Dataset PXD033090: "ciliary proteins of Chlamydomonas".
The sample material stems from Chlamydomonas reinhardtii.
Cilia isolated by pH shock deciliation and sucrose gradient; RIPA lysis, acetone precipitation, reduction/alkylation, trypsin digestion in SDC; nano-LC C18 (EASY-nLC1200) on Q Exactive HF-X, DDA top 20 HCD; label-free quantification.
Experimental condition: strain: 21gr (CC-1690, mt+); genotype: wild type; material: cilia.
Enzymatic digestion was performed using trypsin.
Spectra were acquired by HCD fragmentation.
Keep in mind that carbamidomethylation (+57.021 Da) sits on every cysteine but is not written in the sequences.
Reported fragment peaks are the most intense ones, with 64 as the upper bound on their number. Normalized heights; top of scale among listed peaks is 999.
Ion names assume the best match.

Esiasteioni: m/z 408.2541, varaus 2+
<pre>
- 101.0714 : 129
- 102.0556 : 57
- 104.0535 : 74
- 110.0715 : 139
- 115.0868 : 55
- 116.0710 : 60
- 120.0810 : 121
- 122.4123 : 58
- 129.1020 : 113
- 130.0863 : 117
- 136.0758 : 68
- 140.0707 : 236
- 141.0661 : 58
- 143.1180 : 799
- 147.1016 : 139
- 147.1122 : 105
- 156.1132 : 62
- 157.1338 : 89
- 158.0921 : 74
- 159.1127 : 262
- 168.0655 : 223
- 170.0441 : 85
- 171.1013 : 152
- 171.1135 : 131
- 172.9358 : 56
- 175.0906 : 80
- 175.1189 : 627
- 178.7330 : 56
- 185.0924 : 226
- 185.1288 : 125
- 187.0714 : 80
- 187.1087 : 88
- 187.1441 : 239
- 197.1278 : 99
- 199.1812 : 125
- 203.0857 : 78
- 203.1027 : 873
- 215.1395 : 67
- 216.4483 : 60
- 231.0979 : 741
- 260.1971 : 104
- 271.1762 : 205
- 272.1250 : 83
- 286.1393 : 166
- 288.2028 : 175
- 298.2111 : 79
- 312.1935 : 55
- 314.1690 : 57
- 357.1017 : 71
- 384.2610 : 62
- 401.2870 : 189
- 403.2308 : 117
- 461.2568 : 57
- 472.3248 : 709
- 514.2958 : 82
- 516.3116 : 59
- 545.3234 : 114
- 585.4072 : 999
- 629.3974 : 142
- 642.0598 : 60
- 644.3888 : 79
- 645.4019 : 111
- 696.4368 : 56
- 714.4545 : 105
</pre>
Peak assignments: 102.06 is imm. E | 157.13 is int(IA-CO) | 158.09 is y1-NH3 | 175.12 is y1 | 185.13 is int(IA) | 203.10 is a2 | 231.10 is b2 | 271.18 is y2-NH3 | 288.20 is y2 | 298.21 is int(IAI) | 314.17 is int(EIA) | 384.26 is y3-NH3 | 401.29 is y3 | 472.32 is y4 | 585.41 is y5 | 696.44 is y6-H2O | 714.45 is y6
Proposed sequence: TEIAILR
Probability: 0.99
Formula: C36H66N10O11; Calculated mass: 814.4913 Da; Precursor mass error: +2.9 ppm; Backbone bonds with an ion: 6 of 6; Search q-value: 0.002; Protein: Protein kinase domain-containing protein (CHLRE_03g168150v5, A0A2K3DWW9); Order taken from the database: none